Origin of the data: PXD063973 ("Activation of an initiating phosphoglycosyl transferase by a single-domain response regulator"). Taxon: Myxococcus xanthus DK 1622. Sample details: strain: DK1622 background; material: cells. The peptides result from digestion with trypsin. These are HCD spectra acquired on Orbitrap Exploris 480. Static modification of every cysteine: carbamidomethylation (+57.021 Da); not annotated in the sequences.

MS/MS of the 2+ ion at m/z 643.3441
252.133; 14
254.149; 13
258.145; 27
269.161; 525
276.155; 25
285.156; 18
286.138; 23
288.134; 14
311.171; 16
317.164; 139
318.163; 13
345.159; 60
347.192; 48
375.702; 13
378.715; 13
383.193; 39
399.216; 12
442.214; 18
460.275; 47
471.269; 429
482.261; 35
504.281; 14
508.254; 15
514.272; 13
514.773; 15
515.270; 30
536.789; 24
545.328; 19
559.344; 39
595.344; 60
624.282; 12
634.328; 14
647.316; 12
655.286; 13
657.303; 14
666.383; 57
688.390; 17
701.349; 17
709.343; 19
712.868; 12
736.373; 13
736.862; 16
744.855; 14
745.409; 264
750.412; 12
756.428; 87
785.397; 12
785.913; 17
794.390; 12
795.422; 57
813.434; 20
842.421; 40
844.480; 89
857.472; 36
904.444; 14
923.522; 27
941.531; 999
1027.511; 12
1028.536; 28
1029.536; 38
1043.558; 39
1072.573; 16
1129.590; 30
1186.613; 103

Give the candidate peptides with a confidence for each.
VGGMPVGEVLAEK
How sure: very high

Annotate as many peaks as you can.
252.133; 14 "none"
254.149; 13 "int. PVG"
258.145; 27 "y2-H2O+"
269.161; 525 "none"
276.155; 25 "y2+"
285.156; 18 "none"
286.138; 23 "int. VGE"
288.134; 14 "none"
311.171; 16 "none"
317.164; 139 "a4+"
318.163; 13 "none"
345.159; 60 "b4+"
347.192; 48 "y3+"
375.702; 13 "none"
378.715; 13 "none"
383.193; 39 "int. PVGE"
399.216; 12 "none"
442.214; 18 "b5+"
460.275; 47 "y4+"
471.269; 429 "y9++"
482.261; 35 "int. PVGEV"
504.281; 14 "none"
508.254; 15 "none"
514.272; 13 "none"
514.773; 15 "none"
515.270; 30 "none"
536.789; 24 "y10++"
545.328; 19 "none"
559.344; 39 "y5+"
595.344; 60 "int. PVGEVL"
624.282; 12 "none"
634.328; 14 "none"
647.316; 12 "none"
655.286; 13 "none"
657.303; 14 "none"
666.383; 57 "none"
688.390; 17 "y6+"
701.349; 17 "none"
709.343; 19 "none"
712.868; 12 "none"
736.373; 13 "none"
736.862; 16 "none"
744.855; 14 "none"
745.409; 264 "y7+"
750.412; 12 "none"
756.428; 87 "none"
785.397; 12 "none"
785.913; 17 "none"
794.390; 12 "none"
795.422; 57 "none"
813.434; 20 "none"
842.421; 40 "none"
844.480; 89 "y8+"
857.472; 36 "none"
904.444; 14 "none"
923.522; 27 "y9-H2O+"
941.531; 999 "y9+"
1027.511; 12 "none"
1028.536; 28 "none"
1029.536; 38 "none"
1043.558; 39 "none"
1072.573; 16 "y10+"
1129.590; 30 "y11+"
1186.613; 103 "y12+"

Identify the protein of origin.
D-aminopeptidase (dmpA, Q1D4Z9), residues 229 to 241.

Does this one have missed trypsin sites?
No missed cleavages.

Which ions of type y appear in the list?
y2, y3, y4, y5, y6, y7, y8, y9, y10, y11 and y12.

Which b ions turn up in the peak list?
b4 and b5.